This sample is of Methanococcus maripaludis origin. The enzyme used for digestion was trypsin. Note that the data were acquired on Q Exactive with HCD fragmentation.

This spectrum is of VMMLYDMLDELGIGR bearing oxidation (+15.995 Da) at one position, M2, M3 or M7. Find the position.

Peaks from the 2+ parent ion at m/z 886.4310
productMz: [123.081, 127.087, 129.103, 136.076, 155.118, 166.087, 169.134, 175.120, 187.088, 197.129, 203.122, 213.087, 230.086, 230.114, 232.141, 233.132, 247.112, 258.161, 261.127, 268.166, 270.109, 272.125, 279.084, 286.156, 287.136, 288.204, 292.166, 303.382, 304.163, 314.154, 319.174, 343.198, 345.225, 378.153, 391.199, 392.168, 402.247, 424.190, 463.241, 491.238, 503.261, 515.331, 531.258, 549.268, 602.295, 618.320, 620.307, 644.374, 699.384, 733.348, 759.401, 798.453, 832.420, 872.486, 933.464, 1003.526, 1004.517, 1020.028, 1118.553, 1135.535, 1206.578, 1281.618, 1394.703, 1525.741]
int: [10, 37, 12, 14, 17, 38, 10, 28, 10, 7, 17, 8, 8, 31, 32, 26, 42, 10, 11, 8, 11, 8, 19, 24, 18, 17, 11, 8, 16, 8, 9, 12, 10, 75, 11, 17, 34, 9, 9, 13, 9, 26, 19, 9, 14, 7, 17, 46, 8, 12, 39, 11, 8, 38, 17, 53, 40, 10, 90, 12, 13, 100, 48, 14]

The modified residue is M2: VM[+15.9949]MLYDMLDELGIGR. The assignment to M2 agrees with b2 at 247.112 and y13 at 1525.741, while the assignment to M3 does not. The signal assigned to b3 at 378.153, y10 at 1118.553 and y11 at 1281.618 is compatible with M2 and not with M7.

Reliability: almost certain
Assignments:
175.120 y1
232.141 y2
345.225 y3
402.247 y4
515.331 y5
644.374 y6
759.401 y7
872.486 y8
1003.526 y9
1118.553 y10
1281.618 y11
1394.703 y12
1525.741 y13
247.112 b2
378.153 b3
491.238 b4
314.154 b3-CH4SO
463.241 a4
279.084 int M[+15.9949]M
392.168 int M[+15.9949]ML
136.076 imm Y